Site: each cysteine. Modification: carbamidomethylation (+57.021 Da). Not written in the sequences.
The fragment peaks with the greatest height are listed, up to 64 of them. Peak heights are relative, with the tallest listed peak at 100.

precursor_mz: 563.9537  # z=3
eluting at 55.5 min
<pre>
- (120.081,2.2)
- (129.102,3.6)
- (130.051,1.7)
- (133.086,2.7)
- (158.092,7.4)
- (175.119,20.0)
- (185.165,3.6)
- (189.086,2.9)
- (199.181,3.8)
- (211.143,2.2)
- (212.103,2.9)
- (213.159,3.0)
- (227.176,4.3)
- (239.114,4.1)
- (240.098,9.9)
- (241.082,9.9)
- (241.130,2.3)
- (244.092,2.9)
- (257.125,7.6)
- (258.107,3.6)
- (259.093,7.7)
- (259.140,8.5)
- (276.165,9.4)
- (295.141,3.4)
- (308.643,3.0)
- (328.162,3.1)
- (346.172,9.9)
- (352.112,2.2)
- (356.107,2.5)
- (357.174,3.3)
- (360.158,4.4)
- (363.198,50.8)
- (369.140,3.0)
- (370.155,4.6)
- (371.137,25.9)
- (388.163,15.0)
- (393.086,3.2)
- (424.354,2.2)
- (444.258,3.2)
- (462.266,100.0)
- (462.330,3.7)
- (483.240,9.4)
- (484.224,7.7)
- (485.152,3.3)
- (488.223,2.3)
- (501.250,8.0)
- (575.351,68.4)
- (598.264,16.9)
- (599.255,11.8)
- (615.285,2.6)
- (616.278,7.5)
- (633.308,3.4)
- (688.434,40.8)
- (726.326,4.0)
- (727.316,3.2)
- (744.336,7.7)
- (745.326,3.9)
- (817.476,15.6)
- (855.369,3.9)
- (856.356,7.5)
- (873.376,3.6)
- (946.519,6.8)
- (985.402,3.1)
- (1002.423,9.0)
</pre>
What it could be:
#1 QQMLDQEELLVSTR (prob. 99%)
Chemical formula: C70H120N20O26S | Theoretical neutral mass: 1688.8403 Da | Error: -0.6 ppm | Bonds covered: 12 of 13 | Protein match: Kinesin heavy chain isoform 5A (KIF5A, Q12840) | Location: 447-460 | Order taken from the database: none
Peak assignments: 175.12 y1, 276.17 y2, 363.20 y3, 462.27 y4, 575.35 y5, 688.43 y6, 817.48 y7, 946.52 y8, 257.13 b2, 388.16 b3, 501.25 b4, 616.28 b5, 744.34 b6, 873.38 b7, 1002.42 b8, 158.09 y1-17, 259.14 y2-17, 346.17 y3-17, 444.26 y4-18, 239.11 b2-18, 240.10 b2-17, 370.16 b3-18, 371.14 b3-17, 483.24 b4-18, 484.22 b4-17, 598.26 b5-18, 726.33 b6-18, 855.37 b7-18, 856.36 b7-17, 185.17 int(LV-28), 189.09 int(ST), 199.18 int(LL-28), 213.16 int(LV), 227.18 int(LL), 241.08 int(EE-18), 244.09 int(DQ), 258.11 int(QE), 259.09 int(EE), 357.17 int(LDQ), 360.16 int(MLD)

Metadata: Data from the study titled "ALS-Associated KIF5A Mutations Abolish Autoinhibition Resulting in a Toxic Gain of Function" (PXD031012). The specimen is from Homo sapiens. The study asks how ALS-linked KIF5A mutations causing exon 27 skipping alter the motor protein's function and interactions. V5-tagged wild-type KIF5A or the ALS mutant lacking exon 27 was expressed in a neuroblastoma cell line, immunoprecipitated, and its interacting proteins were identified by LC-MS/MS. Conditions of this sample: strain: SK-N-AS; material: cell lysate; treatment: anti-V5 immunoprecipitation; time: 24 h after transfection; extract: V5 immunoprecipitate eluate; method: nanoLC C18, positive mode, DDA, Q Exactive. The sample was digested using trypsin.